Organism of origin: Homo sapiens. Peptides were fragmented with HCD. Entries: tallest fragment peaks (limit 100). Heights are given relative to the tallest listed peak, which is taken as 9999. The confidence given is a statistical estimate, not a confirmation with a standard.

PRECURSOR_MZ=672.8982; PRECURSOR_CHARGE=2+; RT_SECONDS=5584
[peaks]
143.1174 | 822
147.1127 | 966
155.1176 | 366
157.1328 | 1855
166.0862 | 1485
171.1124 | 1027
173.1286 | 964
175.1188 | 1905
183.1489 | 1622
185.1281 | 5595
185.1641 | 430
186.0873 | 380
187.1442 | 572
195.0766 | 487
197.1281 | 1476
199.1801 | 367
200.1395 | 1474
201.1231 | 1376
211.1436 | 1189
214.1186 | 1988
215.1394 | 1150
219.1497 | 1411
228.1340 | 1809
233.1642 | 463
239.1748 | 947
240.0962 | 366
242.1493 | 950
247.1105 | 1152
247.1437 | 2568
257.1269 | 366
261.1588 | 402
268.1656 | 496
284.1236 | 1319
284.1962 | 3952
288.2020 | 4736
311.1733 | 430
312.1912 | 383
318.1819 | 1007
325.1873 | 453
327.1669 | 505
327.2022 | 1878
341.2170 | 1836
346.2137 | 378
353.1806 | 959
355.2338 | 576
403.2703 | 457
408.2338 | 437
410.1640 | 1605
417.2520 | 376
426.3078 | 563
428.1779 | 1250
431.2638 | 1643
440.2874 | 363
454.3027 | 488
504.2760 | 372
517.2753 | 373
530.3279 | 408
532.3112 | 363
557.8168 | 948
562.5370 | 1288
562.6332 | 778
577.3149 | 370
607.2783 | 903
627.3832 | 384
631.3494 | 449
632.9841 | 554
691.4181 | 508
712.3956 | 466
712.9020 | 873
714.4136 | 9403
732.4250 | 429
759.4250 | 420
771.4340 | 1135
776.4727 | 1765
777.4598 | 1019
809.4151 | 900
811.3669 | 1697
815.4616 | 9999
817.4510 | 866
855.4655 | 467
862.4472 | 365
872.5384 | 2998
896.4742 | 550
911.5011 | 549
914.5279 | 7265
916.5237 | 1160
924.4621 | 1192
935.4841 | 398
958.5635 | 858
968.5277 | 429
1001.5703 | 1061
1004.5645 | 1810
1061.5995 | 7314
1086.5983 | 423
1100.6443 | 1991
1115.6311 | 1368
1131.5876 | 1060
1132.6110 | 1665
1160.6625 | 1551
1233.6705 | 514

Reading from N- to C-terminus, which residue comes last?
Arginine [R].

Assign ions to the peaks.
175.1188 = y1 +R, 288.2020 = y2 +L, 504.2760 = y4 +TD, 714.4136 = y6 +PL, 815.4616 = y7 +T, 408.2338 = y7^2+, 914.5279 = y8 +V, 1061.5995 = y9 +F, 1160.6625 = y10 +V, 185.1281 = b2 +LA, 284.1962 = b3 +V, 431.2638 = b4 +F, 530.3279 = b5 +V, 157.1328 = a2, 403.2703 = a4, 143.1174 = int. AV-28, 171.1124 = int. AV, 173.1286 = int. VT-28, 183.1489 = int. PL-28, 187.1442 = int. LT-28, 197.1281 = int. LT-18, 201.1231 = int. VT, 211.1436 = int. PL, 215.1394 = int. LT, 219.1497 = int. VF-28, 247.1437 = int. VF, 312.1912 = int. TPL, 318.1819 = int. AVF, 346.2137 = int. VFV, 417.2520 = int. AVFV

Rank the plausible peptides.
#1 LAVFVTPLTDLR 0.99

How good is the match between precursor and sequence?
The calculated m/z comes out at 672.8979, for an error of +0.4 ppm.

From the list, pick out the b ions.
b2, b3, b4 and b5.

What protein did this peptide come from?
DNA mismatch repair protein Msh2 (MSH2, P43246), residues 433 to 444.

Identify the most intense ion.
Identity of m/z 815.4616: y7 - the last 7 residues (TPLTDLR), charge 1+.